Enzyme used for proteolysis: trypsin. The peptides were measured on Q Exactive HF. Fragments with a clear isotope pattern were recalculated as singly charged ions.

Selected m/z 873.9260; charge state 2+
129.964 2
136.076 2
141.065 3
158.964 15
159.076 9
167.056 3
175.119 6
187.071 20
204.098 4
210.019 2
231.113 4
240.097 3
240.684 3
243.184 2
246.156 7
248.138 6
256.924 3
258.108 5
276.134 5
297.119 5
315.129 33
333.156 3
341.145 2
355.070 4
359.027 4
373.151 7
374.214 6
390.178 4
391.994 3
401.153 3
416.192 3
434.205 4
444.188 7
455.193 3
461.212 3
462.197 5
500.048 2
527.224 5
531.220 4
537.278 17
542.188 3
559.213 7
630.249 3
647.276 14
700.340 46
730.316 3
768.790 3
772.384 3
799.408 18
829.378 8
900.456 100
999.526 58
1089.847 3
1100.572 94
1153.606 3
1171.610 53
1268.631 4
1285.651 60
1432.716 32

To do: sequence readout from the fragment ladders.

The precursor m/z of 873.9260 at charge 2+ translates to a neutral mass of 1745.837 Da.

The y ladder begins at 19.018 (water plus a proton) and is read from the C-terminus:
y1 175.119: +156.101 = R
y2 246.156: +71.037 = A
y3 374.214: +128.058 = Q
y4 537.278: +163.064 = Y
y5 700.340: +163.062 = Y
y6 799.408: +99.068 = V
y7 900.456: +101.048 = T
y8 999.526: +99.070 = V
y9 1100.572: +101.046 = T
y10 1171.610: +71.038 = A
y11 1285.651: +114.041 = N
y12 1432.716: +147.065 = F
Intact peptide (MH+) less the final y ion: 314.13 = a mass that would fit Q + W

b ions, from the N-terminus, starting at a proton (1.007):
b? 187.071: +186.064 = a mass that would fit W, or A + D, or E + G
b? 315.129: +128.058 = Q
b? 462.197: +147.068 = F
b? 647.276: +185.079 = a mass that would fit A + N, or G + Q

That gives {186.064}QFNATVTVYYQAR; these steps do not settle the rest.

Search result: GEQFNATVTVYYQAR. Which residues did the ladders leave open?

The gap of 186.064 is GE, calculated 186.064.
Total: 1745.837 Da calculated, 1745.837 Da from the precursor.

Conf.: secure, 99%
Peak labels: 900.456 y_7 | 1100.572 y_9 | 1285.651 y_11 | 999.526 y_8 | 1171.610 y_10 | 700.340 y_5 | 315.129 b_3 | 1432.716 y_12 | 187.071 b_2 | 799.408 y_6 | 537.278 y_4 | 647.276 b_6 | 159.076 a_2 | 829.378 b_8-18 | 246.156 y_2 | 444.188 b_4-18 | 559.213 b_5-17 | 175.119 y_1 | 374.214 y_3 | 248.138 int(QF-28) | 276.134 int(QF) | 297.119 b_3-18 | 462.197 b_4 | 258.108 int(EQ) | 434.205 a_4 | 1268.631 y_11-17 | 390.178 int(QFN) | 1153.606 y_10-18 | 630.249 b_6-17 | 455.193 int(YYQ) | 240.097 int(EQ-18) | 772.384 y_13-17(2+) | 730.316 b_7-18 | 461.212 int(QFNA) | 333.156 int(FNA) | 136.076 Imm-Y